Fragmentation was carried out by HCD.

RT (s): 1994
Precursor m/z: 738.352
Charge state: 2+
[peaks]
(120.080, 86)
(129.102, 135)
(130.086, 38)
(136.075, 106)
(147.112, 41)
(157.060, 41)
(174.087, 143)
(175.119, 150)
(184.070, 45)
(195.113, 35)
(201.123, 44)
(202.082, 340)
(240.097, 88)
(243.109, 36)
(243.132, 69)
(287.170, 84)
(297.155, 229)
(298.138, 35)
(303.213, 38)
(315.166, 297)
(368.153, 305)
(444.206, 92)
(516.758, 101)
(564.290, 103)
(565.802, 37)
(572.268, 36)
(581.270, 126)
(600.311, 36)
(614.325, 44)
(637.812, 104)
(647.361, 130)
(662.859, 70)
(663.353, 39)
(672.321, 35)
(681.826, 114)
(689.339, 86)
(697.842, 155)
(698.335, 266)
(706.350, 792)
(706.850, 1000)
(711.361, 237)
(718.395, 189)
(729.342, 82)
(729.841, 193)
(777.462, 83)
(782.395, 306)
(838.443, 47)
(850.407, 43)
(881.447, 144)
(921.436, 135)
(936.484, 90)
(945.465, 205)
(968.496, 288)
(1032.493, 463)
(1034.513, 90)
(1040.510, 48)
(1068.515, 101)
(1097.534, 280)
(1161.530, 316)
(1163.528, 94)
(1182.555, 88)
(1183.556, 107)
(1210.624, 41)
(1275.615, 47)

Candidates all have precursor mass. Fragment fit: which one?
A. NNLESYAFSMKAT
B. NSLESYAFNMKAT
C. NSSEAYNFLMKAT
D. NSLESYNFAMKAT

NSLESYAFNMKAT (B). Number of matched b and y ions: 0 for A, 11 for B, 2 for C and 9 for D.

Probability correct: 0.90
Fragment ions: 1032.49 [y9] | 202.08 [b2] | 1161.53 [y10] | 782.40 [y7] | 315.17 [b3] | 711.36 [y6] | 297.16 [b3-H2O] | 945.47 [y8] | 729.84 [precursor-NH3(2+)] | 174.09 [a2] | 581.27 [y10(2+)] | 136.08 [imm(Y)] | 637.81 [y11(2+)] | 564.29 [y5] | 516.76 [y9(2+)] | 444.21 [b4] | 120.08 [imm(F)] | 287.17 [a3] | 729.34 [precursor-H2O(2+)] | 184.07 [b2-H2O] | 572.27 [y10-H2O(2+)] | 298.14 [b3-NH3] | 672.32 [y12-H2O(2+)]